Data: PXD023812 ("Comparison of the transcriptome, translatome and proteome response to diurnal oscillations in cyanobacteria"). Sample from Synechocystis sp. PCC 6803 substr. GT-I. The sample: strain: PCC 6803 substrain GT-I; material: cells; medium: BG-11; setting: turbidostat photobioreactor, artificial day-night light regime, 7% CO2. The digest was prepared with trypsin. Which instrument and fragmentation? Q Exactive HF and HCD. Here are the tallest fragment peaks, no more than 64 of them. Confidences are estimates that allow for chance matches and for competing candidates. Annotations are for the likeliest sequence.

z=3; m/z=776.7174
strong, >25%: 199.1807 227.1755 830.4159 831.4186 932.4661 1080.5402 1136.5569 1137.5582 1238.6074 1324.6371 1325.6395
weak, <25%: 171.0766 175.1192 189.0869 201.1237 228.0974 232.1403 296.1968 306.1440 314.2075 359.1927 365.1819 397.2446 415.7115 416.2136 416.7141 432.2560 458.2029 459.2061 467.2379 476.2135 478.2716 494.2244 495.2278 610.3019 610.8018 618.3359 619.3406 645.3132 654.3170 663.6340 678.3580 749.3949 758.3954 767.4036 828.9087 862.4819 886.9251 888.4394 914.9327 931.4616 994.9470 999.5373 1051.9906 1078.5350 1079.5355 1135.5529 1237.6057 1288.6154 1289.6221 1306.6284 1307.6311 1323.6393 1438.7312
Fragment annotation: 175.1192 [y1 +R] | 232.1403 [y2 +G] | 678.3580 [y6] | 749.3949 [y7 +A] | 862.4819 [y8 +L] | 999.5373 [y9 +H] | 828.9087 [y17 2+] | 914.9327 [y19 2+ +GN(deam)] | 994.9470 [y20 2+ +C(cam)] | 663.6340 [y20 3+] | 227.1755 [b2 +LL] | 199.1807 [a2]
Ranking: {"LLIC(cam)GN(deam)GGSAADAQHLAAEFVGR": "strong, 95%"}
Mods: carbamidomethylation on C4 and deamidation on N6 | Monoisotopic mass: 2327.1328 Da | Precursor mass error: -1.1 ppm | Intensity explained: 21% | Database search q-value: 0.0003 | Organism: Synechocystis sp. | Measured neutral mass: 2327.130 Da | Order taken from the database: G5-N6, G7-Q14, A18-V21